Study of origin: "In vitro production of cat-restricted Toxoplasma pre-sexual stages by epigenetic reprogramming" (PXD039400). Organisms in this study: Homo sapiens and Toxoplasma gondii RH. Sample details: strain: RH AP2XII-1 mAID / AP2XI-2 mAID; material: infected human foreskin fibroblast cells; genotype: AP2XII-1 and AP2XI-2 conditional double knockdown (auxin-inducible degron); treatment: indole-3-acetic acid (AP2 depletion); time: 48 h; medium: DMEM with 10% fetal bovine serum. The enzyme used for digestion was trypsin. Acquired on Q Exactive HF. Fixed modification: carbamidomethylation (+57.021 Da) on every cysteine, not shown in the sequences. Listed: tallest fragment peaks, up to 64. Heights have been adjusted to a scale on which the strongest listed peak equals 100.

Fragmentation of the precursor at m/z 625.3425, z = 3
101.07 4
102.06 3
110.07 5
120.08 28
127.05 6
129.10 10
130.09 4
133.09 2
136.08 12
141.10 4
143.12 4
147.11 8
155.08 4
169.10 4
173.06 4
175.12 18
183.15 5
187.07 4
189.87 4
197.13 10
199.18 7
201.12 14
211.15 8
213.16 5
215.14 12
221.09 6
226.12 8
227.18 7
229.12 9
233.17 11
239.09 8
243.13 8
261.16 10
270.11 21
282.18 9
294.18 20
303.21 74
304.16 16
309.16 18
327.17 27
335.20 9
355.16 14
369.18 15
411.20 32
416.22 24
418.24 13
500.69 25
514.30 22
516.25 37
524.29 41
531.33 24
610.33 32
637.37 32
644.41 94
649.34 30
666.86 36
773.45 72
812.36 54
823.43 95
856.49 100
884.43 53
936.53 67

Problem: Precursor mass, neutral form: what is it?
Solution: 1873.006 Da. Working: subtract the proton mass 1.00728 from the m/z, then multiply by 3.

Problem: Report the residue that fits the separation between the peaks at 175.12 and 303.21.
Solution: A residue mass of 128.09, that of lysine (K), matches the observed gap of 128.09.

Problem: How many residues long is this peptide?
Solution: A total of 17 residues.

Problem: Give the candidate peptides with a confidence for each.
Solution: QGSVGILEGLM[Oxidation]ELLDKR (99%)

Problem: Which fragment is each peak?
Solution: y1 = 175.12, y2 = 303.21, y3 = 418.24, y4 = 531.33, y5 = 644.41, y6 = 773.45, y10^2+ = 610.33, y11^2+ = 666.86, y4-NH3 = 514.30, y7-CH4SO = 856.49, b4-NH3 = 355.16, b5-H2O = 411.20, b6-H2O = 524.29, b7-H2O = 637.37, b9-H2O = 823.43, b10-H2O = 936.53, a1 = 101.07, int(EG) = 187.07, int(IL-CO) = 199.18, int(LD-CO) = 201.12, int(LE-CO) = 215.14, int(IL) = 227.18, int(LD) = 229.12, int(LE) = 243.13, Imm-E = 102.06

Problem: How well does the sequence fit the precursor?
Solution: The m/z should be 625.3399 in theory, so the error is +4.1 ppm.

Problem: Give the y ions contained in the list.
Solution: y1, y2, y3, y4, y5, y6, y10 and y11.